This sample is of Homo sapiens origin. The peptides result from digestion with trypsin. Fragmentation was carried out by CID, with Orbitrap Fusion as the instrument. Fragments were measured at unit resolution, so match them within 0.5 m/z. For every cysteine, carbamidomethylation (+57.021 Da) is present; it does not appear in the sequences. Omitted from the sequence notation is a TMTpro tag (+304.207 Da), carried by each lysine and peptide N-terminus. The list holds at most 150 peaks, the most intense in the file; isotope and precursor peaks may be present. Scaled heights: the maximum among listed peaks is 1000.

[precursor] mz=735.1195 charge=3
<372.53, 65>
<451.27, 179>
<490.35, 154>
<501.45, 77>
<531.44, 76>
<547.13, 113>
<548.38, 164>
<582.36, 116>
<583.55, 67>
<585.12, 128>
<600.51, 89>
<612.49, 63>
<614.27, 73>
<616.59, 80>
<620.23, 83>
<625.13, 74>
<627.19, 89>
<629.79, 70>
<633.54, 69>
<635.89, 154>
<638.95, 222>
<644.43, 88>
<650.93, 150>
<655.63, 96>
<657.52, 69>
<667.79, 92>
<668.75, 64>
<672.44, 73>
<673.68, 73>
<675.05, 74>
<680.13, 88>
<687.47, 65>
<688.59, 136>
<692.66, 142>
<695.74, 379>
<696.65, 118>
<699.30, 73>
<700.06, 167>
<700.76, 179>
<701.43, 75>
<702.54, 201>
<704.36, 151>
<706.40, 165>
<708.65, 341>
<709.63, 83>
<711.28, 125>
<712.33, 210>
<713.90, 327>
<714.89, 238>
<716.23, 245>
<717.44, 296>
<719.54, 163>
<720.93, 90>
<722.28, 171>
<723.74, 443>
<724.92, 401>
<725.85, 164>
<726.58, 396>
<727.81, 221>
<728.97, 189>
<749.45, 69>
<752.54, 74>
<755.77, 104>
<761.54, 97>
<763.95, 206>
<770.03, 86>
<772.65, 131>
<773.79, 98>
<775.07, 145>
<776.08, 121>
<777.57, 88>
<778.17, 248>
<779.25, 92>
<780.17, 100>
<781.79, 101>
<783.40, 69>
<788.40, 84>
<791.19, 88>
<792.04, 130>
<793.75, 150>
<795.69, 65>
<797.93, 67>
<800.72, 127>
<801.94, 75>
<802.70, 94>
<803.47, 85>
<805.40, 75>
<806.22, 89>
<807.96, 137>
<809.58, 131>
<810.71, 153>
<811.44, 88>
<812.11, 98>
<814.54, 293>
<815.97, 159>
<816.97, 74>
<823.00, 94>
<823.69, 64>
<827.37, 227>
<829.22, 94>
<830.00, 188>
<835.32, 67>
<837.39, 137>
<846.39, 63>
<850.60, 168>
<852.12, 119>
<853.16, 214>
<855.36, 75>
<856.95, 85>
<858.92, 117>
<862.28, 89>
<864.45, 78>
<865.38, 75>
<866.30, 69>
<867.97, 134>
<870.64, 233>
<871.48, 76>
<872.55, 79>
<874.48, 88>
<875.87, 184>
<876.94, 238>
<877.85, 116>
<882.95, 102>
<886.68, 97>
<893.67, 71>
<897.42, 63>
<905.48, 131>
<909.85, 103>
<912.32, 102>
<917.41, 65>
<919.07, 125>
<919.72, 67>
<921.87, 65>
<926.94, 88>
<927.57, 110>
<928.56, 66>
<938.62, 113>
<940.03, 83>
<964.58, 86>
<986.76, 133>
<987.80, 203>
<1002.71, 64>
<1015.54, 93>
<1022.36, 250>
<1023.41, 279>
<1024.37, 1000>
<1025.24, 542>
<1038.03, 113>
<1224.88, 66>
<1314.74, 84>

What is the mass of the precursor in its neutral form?
Computed: 2202.337 Da. Method: (m/z − 1.00728) × 3.

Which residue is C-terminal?
Lysine (K)

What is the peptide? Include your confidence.
IEKPSLLTMMK
ID confidence: confident, 98%

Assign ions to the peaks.
m/z 451.27: y1
m/z 582.36: y2 or b5^2+
m/z 638.95: b6^2+
m/z 695.74: b7^2+
m/z 814.54: y4
m/z 829.22: y9^2+
m/z 893.67: y10^2+
m/z 927.57: y5
m/z 928.56: y5 isotope
m/z 1224.88: y8

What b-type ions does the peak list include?
b6 and b7.

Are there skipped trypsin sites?
Missed sites: 0.